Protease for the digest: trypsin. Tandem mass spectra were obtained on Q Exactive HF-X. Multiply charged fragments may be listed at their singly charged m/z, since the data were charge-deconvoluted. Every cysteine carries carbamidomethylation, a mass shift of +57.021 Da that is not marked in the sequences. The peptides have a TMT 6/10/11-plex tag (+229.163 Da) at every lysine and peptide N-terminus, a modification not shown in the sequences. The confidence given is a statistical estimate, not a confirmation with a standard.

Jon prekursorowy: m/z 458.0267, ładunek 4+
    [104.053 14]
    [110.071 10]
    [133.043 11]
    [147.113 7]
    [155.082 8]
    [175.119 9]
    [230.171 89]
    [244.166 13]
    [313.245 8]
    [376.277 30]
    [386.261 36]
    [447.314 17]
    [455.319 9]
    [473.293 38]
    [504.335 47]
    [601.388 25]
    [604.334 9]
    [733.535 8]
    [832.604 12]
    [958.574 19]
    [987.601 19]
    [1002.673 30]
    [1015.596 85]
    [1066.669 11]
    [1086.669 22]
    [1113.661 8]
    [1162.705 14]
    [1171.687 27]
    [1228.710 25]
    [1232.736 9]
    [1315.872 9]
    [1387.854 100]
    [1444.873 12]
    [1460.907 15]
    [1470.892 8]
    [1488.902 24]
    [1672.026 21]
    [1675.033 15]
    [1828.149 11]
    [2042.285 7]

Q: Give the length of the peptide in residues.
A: Peptide length = 14 residues.

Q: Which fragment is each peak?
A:
- y1, 376.277
- y2, 447.314
- y3, 504.335
- y4, 601.388
- b6, 958.574
- b7, 1015.596
- b9, 1171.687
- b10, 1228.710
- a7, 987.601
- cleaved tag, 230.171

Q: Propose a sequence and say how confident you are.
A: KEAGGGGVGGPGAK [high, 99%]

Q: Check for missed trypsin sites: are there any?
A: n = 1; after K1.

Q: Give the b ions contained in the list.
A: b6, b7, b9 and b10.